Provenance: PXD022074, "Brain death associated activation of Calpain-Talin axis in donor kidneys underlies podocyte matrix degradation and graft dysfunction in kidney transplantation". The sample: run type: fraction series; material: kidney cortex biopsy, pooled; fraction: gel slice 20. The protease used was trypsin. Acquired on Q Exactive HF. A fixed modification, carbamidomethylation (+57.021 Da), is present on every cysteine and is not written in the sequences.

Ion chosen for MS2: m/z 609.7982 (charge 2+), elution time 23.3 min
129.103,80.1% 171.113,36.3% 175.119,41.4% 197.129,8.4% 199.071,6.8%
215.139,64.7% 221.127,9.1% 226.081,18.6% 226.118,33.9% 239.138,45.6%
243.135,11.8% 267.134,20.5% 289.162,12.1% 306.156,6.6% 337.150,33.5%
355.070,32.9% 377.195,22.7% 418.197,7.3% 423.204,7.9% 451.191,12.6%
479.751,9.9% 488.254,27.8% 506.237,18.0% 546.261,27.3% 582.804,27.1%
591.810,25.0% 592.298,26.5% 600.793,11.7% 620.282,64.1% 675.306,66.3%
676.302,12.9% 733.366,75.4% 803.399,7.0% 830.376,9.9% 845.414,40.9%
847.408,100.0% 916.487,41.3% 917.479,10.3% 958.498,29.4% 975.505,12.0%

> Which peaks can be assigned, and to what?
175.119 y1
306.156 y2
377.195 y3
506.237 y4
620.282 y5
733.366 y6
847.408 y7
975.505 y8
488.254 y8 2+
830.376 y7-NH3
226.081 b2-H2O
600.793 precursor-H2O 2+

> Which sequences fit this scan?
ENKNINEAMR 0.99